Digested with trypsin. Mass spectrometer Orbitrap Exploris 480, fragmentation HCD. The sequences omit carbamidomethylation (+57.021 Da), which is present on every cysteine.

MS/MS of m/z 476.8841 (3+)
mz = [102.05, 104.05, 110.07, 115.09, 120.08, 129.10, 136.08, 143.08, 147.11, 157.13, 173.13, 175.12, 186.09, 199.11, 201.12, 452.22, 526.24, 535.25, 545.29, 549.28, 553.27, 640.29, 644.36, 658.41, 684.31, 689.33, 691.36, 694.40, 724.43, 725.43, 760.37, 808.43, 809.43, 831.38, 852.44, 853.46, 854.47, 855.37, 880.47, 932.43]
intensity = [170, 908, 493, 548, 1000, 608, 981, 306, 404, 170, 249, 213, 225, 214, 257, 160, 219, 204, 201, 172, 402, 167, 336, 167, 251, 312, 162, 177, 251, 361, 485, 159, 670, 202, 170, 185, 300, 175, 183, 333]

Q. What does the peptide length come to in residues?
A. It contains 11 residues.

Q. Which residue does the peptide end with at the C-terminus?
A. Arginine [R].

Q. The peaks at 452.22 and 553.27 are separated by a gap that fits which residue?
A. A difference of 101.05 is observed; it matches threonine (T), residue mass 101.05.

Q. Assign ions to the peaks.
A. 175.12 -> y1; 452.22 -> y3; 553.27 -> y4; 684.31 -> y5; 831.38 -> y6; 932.43 -> y7; 535.25 -> y8++; 526.24 -> y8-H2O++; 640.29 -> y10-H2O++; 104.05 -> imm. M; 110.07 -> imm. H; 120.08 -> imm. F; 136.08 -> imm. Y

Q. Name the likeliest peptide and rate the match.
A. MDIHTFMTNYR
Probability: 99%
Runners-up: none
Likely co-fragmented peptide: SKSLEVIANSLAGFNHSK (4+), giving 147.11 -> y1; 545.29 -> b5; 644.36 -> b6; 689.33 -> y6; 760.37 -> y7